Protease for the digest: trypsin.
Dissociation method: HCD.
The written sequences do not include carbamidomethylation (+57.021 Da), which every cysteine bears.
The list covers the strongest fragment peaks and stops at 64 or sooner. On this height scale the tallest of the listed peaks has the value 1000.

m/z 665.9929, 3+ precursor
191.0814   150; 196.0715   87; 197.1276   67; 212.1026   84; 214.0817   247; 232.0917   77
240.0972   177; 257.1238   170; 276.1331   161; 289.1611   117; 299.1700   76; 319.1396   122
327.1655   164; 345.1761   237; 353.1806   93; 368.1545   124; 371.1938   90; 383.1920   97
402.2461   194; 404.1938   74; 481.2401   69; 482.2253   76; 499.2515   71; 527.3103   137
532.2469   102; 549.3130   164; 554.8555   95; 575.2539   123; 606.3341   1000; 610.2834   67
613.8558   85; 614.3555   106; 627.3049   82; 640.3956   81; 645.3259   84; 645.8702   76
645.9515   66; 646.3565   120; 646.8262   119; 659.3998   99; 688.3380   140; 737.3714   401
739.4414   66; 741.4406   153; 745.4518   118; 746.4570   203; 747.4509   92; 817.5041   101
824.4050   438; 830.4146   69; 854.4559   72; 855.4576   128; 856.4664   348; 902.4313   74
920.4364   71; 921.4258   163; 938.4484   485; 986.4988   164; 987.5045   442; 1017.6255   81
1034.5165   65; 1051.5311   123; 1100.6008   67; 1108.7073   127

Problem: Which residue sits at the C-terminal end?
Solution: R = arginine.

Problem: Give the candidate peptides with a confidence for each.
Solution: [+43.0058]-FQQQLEQLNSMGFINR
Est. probability: 99%

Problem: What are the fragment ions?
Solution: y5 at 606.3341, y8 at 938.4484, y7 at 824.4050, y6 at 737.3714, y3 at 402.2461, int. QQ at 257.1238, y4 at 549.3130, y8-NH3 at 921.4258, b1 at 191.0814, b5 at 688.3380, y9 at 1051.5311, b4 at 575.2539, b2 at 319.1396, y2 at 289.1611, int. QLE-H2O at 353.1806, int. QLE at 371.1938, y7-NH3++ at 404.1938, int. QQLE at 499.2515, y8-H2O at 920.4364, y14-H2O++ at 830.4146